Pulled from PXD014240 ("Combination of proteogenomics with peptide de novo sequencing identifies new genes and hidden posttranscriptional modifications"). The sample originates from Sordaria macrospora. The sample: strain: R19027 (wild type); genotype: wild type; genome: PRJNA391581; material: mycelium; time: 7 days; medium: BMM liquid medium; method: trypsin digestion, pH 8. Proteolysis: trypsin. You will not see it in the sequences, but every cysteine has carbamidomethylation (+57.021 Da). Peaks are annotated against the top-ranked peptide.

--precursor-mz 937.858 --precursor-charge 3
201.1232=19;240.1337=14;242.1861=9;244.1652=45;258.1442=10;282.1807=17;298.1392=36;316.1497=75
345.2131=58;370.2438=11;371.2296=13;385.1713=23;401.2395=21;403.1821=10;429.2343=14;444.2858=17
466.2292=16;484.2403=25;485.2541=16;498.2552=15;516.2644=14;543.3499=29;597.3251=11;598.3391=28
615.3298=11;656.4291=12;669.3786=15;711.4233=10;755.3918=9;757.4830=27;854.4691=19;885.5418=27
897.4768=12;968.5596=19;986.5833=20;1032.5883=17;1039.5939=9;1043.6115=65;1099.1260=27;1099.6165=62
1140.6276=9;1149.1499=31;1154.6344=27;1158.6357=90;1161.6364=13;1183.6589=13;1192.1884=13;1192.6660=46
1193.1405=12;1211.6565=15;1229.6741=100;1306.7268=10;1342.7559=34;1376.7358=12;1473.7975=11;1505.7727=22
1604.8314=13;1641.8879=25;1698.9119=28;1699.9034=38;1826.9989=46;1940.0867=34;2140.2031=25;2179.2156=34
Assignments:
244.1652 → y2
345.2131 → y3
444.2858 → y4
543.3499 → y5
656.4291 → y6
757.4830 → y7
885.5418 → y8
986.5833 → y9
1043.6115 → y10
1158.6357 → y11
1229.6741 → y12
1342.7559 → y13
1473.7975 → y14
1641.8879 → y16
1698.9119 → y17
1826.9989 → y18
1940.0867 → y19
2140.2031 → y21
1099.1260 → y22++
201.1232 → b2
316.1497 → b3
429.2343 → b4
516.2644 → b5
615.3298 → b6
370.2438 → y7-H2O++
1140.6276 → y11-H2O
1211.6565 → y12-H2O
2179.2156 → y22-H2O
1183.6589 → y24-NH3++
298.1392 → b3-H2O
498.2552 → b5-H2O
597.3251 → b6-H2O
755.3918 → b8-H2O
854.4691 → b9-H2O
401.2395 → a4
240.1337 → int VGT-H2O
242.1861 → int IK
258.1442 → int VGT
371.2296 → int GTVI
403.1821 → int SDLS
1699.9034 → y17 M+1
Matches:
1. LSDLSVGTVIKGPAMLADGTQTIVVTPK [almost certain, 99%]
Molecular formula: C124H215N31O40S | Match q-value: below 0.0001 | Taxon: Sordaria macrospora | Order not shown by the fragments: L1-S2, T8-V9, P13-A14, P27-K28